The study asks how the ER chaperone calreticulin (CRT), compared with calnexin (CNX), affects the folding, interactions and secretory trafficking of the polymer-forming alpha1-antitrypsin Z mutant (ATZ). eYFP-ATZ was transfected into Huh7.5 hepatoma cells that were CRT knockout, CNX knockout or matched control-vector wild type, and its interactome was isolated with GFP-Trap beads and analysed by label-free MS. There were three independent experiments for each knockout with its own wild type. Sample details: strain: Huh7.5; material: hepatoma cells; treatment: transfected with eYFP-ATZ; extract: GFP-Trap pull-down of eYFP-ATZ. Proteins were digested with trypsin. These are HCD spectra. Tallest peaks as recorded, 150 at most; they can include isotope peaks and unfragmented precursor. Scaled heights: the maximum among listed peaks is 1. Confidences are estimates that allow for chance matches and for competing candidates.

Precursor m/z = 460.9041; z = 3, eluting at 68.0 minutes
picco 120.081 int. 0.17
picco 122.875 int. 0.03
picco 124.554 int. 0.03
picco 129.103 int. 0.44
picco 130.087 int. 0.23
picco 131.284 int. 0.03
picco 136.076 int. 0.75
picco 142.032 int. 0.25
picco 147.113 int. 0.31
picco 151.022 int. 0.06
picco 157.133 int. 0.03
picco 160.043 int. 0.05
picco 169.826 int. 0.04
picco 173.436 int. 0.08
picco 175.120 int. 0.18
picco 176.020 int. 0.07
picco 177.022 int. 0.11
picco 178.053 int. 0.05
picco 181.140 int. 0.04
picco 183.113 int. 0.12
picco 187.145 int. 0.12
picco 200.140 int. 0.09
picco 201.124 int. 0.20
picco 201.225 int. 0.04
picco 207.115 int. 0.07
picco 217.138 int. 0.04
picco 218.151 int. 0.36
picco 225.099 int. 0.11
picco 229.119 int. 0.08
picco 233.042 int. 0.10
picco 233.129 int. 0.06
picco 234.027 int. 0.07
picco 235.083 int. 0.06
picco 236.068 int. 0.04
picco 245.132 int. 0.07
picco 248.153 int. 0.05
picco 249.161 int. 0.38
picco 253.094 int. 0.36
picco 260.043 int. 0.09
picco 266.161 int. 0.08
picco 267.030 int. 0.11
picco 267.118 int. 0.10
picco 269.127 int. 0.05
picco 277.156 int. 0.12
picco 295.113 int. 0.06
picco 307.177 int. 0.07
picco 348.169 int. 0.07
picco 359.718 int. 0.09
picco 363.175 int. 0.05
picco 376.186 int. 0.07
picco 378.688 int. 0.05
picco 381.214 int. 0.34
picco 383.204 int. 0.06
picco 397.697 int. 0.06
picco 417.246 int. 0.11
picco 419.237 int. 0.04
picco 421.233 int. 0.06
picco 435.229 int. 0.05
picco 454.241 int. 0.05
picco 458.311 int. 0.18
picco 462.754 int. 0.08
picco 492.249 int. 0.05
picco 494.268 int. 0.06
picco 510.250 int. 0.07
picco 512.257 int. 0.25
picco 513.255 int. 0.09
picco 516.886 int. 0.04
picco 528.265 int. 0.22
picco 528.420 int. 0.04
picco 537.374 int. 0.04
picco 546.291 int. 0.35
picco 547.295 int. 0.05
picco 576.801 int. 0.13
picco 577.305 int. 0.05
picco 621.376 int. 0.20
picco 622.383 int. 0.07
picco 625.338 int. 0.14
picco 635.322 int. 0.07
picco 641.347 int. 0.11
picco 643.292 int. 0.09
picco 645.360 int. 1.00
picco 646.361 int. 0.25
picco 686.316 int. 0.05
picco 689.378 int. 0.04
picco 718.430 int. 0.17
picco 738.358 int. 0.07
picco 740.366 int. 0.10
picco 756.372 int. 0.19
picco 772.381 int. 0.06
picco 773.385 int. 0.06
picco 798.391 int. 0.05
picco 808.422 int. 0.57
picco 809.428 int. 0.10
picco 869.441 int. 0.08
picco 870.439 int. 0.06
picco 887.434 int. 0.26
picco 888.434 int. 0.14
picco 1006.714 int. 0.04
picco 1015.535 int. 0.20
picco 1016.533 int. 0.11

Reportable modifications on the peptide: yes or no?
No, none.

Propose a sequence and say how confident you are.
LDHKFDLMYAK, 0.99

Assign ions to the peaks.
120.081 -> imm. F | 129.103 -> y1-H2O+ | 130.087 -> y1-NH3+ | 136.076 -> imm. Y | 147.113 -> y1+ | 200.140 -> y2-H2O+ | 201.124 -> a2+ | 218.151 -> y2+ | 229.119 -> b2+ | 348.169 -> b3-H2O+ | 376.186 -> int FDL | 378.688 -> b6++ | 381.214 -> y3+ | 435.229 -> b7++ | 494.268 -> b4+ | 512.257 -> y4+ | 576.801 -> y9++ | 577.305 -> y9++ iso1 | 625.338 -> y5+ | 641.347 -> b5+ | 738.358 -> b6-H2O+ | 740.366 -> y6+ | 756.372 -> b6+ | 869.441 -> b7+ | 870.439 -> b7+ iso1 | 887.434 -> y7+ | 888.434 -> y7+ iso1 | 1015.535 -> y8+ | 1016.533 -> y8+ iso1

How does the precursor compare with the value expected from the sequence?
The computed m/z is 460.9042; the error is therefore -0.2 ppm.

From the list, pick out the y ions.
y1, y2, y3, y4, y5, y6, y7, y8 and y9.